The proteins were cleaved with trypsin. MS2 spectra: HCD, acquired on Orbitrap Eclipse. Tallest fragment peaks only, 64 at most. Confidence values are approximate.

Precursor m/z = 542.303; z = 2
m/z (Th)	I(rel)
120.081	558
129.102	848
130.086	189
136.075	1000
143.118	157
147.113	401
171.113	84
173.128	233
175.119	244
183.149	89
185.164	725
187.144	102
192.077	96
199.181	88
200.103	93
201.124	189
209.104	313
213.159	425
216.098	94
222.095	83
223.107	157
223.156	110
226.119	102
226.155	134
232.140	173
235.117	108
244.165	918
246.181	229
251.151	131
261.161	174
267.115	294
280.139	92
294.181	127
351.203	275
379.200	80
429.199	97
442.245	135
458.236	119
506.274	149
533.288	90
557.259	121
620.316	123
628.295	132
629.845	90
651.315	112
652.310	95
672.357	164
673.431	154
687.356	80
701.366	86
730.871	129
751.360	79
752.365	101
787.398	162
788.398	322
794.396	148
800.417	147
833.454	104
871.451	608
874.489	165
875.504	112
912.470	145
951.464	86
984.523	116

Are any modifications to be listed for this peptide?
No, none to report.

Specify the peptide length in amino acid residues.
It has 10 residues.

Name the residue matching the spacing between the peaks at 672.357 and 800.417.
The observed gap, 128.060, agrees with the residue mass of glutamine (Q), 128.059.

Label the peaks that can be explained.
- y2, 244.165
- y1-H2O, 129.102
- a2, 185.164
- y8, 871.451
- b2, 213.159
- y1, 147.113
- y1-NH3, 130.086
- y6, 672.357
- y7, 800.417
- y2-H2O, 226.155
- EALD internal, 429.199

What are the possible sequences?
VLAQEALDPK (firm, 99%)

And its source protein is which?
Kinesin-like protein (Kif22, A0A061IGS4), residues 528 to 537; number of other genes with the same peptide: 1.

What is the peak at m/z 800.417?
Peak at m/z 800.417, assigned y7: the last 7 residues (QEALDPK), charge 1+.

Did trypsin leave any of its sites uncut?
There are none.